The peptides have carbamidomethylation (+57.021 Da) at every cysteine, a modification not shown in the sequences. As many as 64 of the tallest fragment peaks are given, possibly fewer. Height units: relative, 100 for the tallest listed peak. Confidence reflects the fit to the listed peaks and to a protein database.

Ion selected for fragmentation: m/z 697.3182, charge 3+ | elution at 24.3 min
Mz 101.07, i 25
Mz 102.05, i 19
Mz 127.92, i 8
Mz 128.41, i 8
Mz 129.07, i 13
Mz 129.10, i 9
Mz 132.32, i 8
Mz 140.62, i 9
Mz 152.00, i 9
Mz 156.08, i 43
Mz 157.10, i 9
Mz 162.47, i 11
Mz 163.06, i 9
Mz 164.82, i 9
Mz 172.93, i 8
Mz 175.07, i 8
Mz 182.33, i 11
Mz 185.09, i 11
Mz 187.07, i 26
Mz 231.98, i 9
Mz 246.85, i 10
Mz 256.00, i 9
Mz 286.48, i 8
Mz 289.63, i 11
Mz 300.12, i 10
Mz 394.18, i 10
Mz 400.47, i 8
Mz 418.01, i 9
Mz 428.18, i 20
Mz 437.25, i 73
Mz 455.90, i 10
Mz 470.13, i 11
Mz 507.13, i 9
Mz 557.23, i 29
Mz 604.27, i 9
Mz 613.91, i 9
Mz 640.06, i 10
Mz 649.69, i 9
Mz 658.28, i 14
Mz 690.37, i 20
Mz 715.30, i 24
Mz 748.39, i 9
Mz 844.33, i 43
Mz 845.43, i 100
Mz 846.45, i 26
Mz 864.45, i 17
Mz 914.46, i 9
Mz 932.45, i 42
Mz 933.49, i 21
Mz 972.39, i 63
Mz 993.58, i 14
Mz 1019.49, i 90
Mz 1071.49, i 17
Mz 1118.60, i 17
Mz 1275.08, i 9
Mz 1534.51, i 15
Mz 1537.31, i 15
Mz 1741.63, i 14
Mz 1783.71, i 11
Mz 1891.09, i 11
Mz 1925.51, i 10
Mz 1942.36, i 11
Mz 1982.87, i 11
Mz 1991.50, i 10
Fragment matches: 156.08 (y1 +H) | 437.25 (y4 +PAL) | 845.43 (y8) | 932.45 (y9 +S) | 1019.49 (y10 +S) | 185.09 (b2 +PS) | 300.12 (b3 +D) | 428.18 (b4 +Q) | 557.23 (b5 +E) | 658.28 (b6 +T) | 844.33 (b8 +GE) | 972.39 (b9 +Q) | 914.46 (y9-H2O) | 157.10 (a2) | 175.07 (int(SS)) | 187.07 (int(GE)) | 101.07 (immonium Q) | 102.05 (immonium E)
Candidates, best first:
#1 PSDQETGEQVSSPSSHPALH (firm, 99%)
Chemical formula: C86H132N26O35
Precursor mass error: -1.0 ppm
Organism: Homo sapiens
Order taken from the database: P1-S2, G7-E8, P13-H16, P17-L19

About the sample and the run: The sample is from Homo sapiens. Peptide fragmentation: HCD.